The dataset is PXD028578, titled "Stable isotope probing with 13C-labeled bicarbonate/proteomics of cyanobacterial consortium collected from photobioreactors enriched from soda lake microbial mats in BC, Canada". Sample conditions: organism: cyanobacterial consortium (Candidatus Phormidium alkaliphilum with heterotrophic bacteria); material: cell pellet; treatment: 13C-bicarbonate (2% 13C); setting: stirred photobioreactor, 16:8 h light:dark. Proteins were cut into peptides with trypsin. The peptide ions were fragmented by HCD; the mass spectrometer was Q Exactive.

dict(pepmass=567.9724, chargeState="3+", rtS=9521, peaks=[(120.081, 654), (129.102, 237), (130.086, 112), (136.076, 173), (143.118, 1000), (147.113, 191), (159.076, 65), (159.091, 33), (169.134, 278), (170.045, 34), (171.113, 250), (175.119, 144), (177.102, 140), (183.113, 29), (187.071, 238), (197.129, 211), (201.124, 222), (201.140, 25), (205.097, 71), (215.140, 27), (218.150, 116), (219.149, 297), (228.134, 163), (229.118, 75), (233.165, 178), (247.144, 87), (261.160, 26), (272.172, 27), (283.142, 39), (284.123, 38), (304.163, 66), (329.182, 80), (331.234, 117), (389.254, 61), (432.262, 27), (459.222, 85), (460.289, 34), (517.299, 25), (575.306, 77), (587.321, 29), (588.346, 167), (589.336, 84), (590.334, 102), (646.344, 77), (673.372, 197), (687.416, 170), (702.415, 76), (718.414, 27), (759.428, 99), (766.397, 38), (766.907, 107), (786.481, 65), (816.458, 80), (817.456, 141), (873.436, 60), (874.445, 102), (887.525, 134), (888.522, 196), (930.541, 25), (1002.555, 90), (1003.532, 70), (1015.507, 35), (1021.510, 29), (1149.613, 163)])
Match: GLGEPVFDKLEADLAK
Confidence: 99%
Mods: none; Formula: C77H124N18O25; Theoretical neutral mass: 1700.8985 Da; Precursor mass error: -1.8 ppm; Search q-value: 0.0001; Residues the ladder does not order: G1-L2, P5-V6, A12-D13
Assignments: immonium F = 120.081, y(1)-H2O = 129.102, y(1)-NH3 = 130.086, a(2) = 143.118, y(1) = 147.113, int(GE-CO) = 159.076, int(PV-CO) = 169.134, b(2) = 171.113, int(GE) = 187.071, int(PV) = 197.129, y(2)-NH3 = 201.124, y(2) = 218.150, int(VF-CO) = 219.149, b(3) = 228.134, int(DL) = 229.118, int(VF) = 247.144, int(GEP) = 284.123, y(3) = 331.234, int(PVFD) = 459.222, y(5) = 517.299, y(10)²⁺ = 575.306, int(PVFDK) = 587.321, y(6) = 646.344, y(12)²⁺ = 673.372, y(7) = 759.428, y(14)²⁺ = 766.397, y(8) = 887.525, y(9) = 1002.555, y(10) = 1149.613